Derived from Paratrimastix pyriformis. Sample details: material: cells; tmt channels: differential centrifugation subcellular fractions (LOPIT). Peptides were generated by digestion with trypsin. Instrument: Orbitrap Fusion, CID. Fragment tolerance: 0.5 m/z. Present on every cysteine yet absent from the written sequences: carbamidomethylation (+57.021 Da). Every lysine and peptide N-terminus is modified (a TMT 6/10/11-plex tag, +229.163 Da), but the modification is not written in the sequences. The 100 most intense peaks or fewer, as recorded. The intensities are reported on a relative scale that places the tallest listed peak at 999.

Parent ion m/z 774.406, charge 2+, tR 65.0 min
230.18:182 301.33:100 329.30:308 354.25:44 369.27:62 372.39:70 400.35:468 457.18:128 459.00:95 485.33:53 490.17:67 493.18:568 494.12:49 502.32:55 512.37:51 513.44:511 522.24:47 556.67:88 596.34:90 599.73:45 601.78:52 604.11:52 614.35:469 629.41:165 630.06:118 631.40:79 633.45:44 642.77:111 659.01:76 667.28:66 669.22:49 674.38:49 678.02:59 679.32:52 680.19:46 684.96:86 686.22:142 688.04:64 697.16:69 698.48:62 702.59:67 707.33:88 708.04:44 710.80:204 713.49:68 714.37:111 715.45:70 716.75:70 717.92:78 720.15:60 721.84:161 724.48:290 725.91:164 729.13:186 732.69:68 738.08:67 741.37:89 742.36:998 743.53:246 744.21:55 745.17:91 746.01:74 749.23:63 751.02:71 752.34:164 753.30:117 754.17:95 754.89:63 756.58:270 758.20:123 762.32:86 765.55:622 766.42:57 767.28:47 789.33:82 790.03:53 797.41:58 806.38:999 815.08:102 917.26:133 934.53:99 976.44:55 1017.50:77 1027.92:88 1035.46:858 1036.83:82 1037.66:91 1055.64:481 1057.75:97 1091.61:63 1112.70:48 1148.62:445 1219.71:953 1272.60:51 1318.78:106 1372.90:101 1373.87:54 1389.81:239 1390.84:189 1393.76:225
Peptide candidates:
* VALTQPSEGCTR, almost certain, 99%
Molecular formula: C61[13C]4H111N18[15N]O22S
Backbone bonds with an ion: 8 of 11
Observed mass: 1546.797 Da
Residues the ladder does not order: P6-E8, T11-R12
Matched peaks: y4 = 493.18, y7 = 806.38, y8 = 934.53, y9 = 1035.46, y10 = 1148.62, y11 = 1219.71, b1 = 329.30, b2 = 400.35, b3 = 513.44, b4 = 614.35, b5 = 742.36, b8 = 1055.64, b9 = 1112.70, b10 = 1272.60, y7-NH3 = 789.33, y9-H2O = 1017.50, b5-H2O = 724.48, b8-H2O = 1037.66, a1 = 301.33, a2 = 372.39, a3 = 485.33, precursor-H2O^2 = 765.55, y4 isotope = 494.12, b5 isotope = 743.53